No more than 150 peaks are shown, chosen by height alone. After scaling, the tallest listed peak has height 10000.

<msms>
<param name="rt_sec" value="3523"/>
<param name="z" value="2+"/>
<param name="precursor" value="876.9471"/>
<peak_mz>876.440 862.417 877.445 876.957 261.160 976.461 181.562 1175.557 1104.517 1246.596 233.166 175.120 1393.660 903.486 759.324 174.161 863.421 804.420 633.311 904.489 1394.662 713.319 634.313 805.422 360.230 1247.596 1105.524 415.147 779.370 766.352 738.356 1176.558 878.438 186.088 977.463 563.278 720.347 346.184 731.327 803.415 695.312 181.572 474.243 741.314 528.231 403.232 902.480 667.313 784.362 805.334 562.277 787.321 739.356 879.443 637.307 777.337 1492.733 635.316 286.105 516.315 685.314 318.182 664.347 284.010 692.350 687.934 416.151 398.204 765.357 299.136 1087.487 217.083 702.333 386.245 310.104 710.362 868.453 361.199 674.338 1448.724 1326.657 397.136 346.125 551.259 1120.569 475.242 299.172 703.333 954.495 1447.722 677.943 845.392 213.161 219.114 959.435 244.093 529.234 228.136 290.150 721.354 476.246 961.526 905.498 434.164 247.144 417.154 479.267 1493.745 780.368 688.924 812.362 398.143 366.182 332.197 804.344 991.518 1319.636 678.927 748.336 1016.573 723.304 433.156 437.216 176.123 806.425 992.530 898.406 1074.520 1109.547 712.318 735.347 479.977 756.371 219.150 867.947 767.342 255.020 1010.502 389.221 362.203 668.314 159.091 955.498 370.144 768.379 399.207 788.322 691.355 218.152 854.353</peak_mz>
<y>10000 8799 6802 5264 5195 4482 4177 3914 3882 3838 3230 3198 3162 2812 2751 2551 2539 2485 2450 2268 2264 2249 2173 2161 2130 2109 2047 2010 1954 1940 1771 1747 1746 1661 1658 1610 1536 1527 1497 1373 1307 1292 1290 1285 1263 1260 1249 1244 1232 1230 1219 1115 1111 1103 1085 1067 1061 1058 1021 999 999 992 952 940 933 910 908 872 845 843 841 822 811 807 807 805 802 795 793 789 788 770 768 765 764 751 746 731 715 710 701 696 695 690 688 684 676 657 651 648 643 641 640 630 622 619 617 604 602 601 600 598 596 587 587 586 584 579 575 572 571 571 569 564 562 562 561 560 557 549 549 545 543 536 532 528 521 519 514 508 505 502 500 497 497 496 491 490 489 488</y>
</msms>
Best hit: FLVFAAQNPQYQGGGR
Confidence in the match: 99%
Modified residues: none
Monoisotopic mass: 1751.8744 Da
Mass error: +3.0 ppm
Explained intensity: 35%
Backbone bonds with an ion: 12 of 15
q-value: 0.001
Protein's organism: Saccharomyces cerevisiae
Measured neutral mass: 1751.880 Da
Peptide ends: one end was not made by the enzyme
Annotation:
y1	175.120
y4	346.184
y5	474.243
y6	637.307
y8	862.417
y9	976.461
y10	1104.517
y11	1175.557
y12	1246.596
y13	1393.660
y14	1492.733
y15++	803.415
b2	261.160
b3	360.230
y7-NH3	748.336
y8-NH3	845.392
y9-NH3	959.435
y10-NH3	1087.487
y14-NH3++	738.356
a2	233.166
parent-H2O++	867.947
internal-FAA	290.150
internal-VFA	318.182
internal-VFAA	389.221
y1 M+1	176.123
y5 M+1	475.242
y8 M+1	863.421
parent-H2O++ M+1	868.453
y9 M+1	977.463
y10 M+1	1105.524
y11 M+1	1176.558
y12 M+1	1247.596
y13 M+1	1394.662
y14 M+1	1493.745

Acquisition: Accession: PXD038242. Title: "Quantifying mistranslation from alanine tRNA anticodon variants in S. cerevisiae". The origin of the sample is Saccharomyces cerevisiae. Conditions of this sample: material: cells; medium: medium lacking leucine and uracil. The proteins were cleaved with trypsin. Instrument: Orbitrap Eclipse (fragmentation by HCD).